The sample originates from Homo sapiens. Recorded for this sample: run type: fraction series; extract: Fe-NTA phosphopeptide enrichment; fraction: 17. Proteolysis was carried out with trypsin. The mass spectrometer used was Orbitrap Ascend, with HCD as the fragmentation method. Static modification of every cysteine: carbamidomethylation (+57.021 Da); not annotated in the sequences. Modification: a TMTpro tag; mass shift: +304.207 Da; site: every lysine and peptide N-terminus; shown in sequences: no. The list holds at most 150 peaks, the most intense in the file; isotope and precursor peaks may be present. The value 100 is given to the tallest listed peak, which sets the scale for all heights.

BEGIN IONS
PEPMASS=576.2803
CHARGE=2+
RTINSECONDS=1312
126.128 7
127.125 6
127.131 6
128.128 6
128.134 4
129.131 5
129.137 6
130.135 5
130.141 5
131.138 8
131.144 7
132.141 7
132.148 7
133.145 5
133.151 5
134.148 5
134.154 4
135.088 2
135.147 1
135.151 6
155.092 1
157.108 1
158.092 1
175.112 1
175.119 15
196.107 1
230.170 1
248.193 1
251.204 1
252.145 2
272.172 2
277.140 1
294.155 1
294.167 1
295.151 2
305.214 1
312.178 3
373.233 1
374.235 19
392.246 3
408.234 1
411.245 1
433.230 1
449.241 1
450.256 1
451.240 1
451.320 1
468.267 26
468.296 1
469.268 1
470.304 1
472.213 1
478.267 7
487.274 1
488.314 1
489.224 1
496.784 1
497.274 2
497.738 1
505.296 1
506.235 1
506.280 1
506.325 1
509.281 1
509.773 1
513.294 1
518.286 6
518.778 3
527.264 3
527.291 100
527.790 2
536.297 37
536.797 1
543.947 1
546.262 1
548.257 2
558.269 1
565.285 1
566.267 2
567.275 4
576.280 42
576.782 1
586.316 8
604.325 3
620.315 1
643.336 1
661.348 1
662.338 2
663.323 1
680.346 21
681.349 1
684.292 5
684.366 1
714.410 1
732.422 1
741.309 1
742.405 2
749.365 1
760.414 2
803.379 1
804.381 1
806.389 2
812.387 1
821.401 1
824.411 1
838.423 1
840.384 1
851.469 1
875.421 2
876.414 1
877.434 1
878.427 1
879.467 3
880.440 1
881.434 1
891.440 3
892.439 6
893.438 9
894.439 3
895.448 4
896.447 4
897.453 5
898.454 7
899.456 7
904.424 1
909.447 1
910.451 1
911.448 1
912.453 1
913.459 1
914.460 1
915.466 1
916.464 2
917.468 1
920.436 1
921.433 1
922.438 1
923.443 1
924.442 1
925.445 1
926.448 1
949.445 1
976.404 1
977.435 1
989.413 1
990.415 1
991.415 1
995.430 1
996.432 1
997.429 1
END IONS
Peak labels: [(175.119, "y(1)"), (312.178, "y(2)"), (411.245, "y(3)"), (468.267, "y(4)"), (680.346, "y(6)"), (472.213, "b(1)"), (684.292, "b(3)"), (741.309, "b(4)"), (840.384, "b(5)"), (977.435, "b(6)"), (489.224, "b(6)^2"), (157.108, "y(1)-H2O"), (158.092, "y(1)-NH3"), (294.167, "y(2)-H2O"), (295.151, "y(2)-NH3"), (450.256, "y(4)-H2O"), (451.240, "y(4)-NH3"), (565.285, "y(5)-H2O"), (566.267, "y(5)-NH3"), (662.338, "y(6)-H2O"), (663.323, "y(6)-NH3"), (586.316, "b(3)-H3PO4"), (643.336, "b(4)-H3PO4"), (742.405, "b(5)-H3PO4"), (879.467, "b(6)-H3PO4"), (812.387, "a(5)"), (949.445, "a(6)"), (527.291, "prec-H3PO4^2"), (567.275, "prec-H2O^2"), (576.280, "prec^2"), (294.155, "internal GVH"), (506.235, "internal PDGVH"), (305.214, "whole tag"), (126.128, "reporter"), (127.125, "reporter"), (127.131, "reporter"), (128.128, "reporter"), (128.134, "reporter"), (129.131, "reporter"), (129.137, "reporter"), (130.135, "reporter"), (130.141, "reporter"), (131.138, "reporter"), (131.144, "reporter"), (132.141, "reporter"), (132.148, "reporter"), (133.145, "reporter"), (133.151, "reporter"), (134.148, "reporter"), (134.154, "reporter"), (135.147, "reporter"), (135.151, "reporter"), (469.268, "y(4) isotope"), (527.790, "prec-H3PO4^2 isotope"), (576.782, "prec^2 isotope"), (681.349, "y(6) isotope")]
Best candidate: S(ph)PDGVHR, probability 0.99
PTMs: phosphorylation on S1
Molecular formula: C39[13C]7H76N13[15N]2O17P
Calculated mass: 1150.5457 Da
Intensity explained: 65%
Protein's organism: Homo sapiens
Measured neutral mass: 1150.546 Da
Order not shown by the fragments: P2-D3